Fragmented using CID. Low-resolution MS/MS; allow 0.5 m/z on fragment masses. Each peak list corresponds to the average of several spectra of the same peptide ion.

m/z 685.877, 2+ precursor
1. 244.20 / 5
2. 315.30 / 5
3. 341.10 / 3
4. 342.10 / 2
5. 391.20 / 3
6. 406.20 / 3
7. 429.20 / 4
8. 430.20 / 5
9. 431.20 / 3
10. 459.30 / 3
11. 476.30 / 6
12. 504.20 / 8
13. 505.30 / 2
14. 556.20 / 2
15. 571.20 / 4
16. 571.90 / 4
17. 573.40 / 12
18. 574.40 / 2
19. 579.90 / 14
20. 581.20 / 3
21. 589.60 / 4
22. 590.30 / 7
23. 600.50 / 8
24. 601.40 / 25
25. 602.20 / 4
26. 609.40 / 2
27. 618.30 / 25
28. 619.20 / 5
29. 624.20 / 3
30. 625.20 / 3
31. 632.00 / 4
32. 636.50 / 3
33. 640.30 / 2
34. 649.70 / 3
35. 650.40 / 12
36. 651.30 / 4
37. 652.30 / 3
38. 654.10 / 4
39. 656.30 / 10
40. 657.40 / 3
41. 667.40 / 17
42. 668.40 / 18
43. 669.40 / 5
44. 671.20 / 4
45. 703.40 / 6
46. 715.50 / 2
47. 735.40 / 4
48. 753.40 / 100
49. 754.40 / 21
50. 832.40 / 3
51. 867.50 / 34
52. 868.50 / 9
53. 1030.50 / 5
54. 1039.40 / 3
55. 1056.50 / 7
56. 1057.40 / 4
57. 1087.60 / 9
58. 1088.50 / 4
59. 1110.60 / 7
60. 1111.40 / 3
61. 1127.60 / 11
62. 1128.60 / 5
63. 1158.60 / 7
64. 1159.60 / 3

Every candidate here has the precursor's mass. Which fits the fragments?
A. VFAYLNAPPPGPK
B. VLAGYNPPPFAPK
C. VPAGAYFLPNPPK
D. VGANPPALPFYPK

B fits best.

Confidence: almost certain
Ion assignments: 244.20: y2; 315.30: y3; 656.30: y6; 753.40: y7; 867.50: y8; 1030.50: y9; 1087.60: y10; 1158.60: y11; 579.90: y11²⁺; 504.20: b5; 618.30: b6; 715.50: b7; 1056.50: b10; 1127.60: b11; 735.40: y7-H2O; 601.40: b6-NH3; 1110.60: b11-NH3; 476.30: a5; 590.30: a6; 505.30: b5 M+1; 619.20: b6 M+1; 657.40: y6 M+1; 754.40: y7 M+1; 868.50: y8 M+1; 1057.40: b10 M+1; 1088.50: y10 M+1; 1111.40: b11-NH3 M+1; 1128.60: b11 M+1; 1159.60: y11 M+1